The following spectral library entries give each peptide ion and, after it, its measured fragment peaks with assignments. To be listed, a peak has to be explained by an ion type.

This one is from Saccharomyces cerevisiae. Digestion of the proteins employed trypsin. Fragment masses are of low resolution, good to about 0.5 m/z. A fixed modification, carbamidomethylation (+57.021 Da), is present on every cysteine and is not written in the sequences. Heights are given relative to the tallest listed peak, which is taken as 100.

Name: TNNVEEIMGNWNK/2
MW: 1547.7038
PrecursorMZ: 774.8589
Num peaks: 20
216.14 15 b2
330.18 72 b3
401.25 37 a4
429.25 78 b4
447.27 54 y3
541.27 20 b5-NH3
558.29 36 b5
559.29 15 b5 13C
561.31 22 y4
618.33 92 y5
687.33 43 b6
749.37 100 y6
750.38 51 y6 13C
800.41 31 b7
862.46 42 y7
863.47 17 y7 13C
931.45 14 b8
991.51 25 y8
1120.55 38 y9
1121.56 23 y9 13C
Reliability: 99%

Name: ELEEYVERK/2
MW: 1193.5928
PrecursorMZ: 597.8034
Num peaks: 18
215.18 7 a2
354.21 8 b3-H2O
372.22 8 b3
432.30 18 y3
433.31 5 y3 13C
467.77 13 y7-H2O++
476.78 20 y7++
483.25 13 b4-H2O
501.25 14 b4
531.36 34 y4
533.32 31 y8++
588.84 100 precursor-H2O++
694.42 69 y5
806.46 9 y6-NH3
823.46 52 y6
824.47 25 y6 13C
952.51 34 y7
953.51 10 y7 13C
Reliability: 99%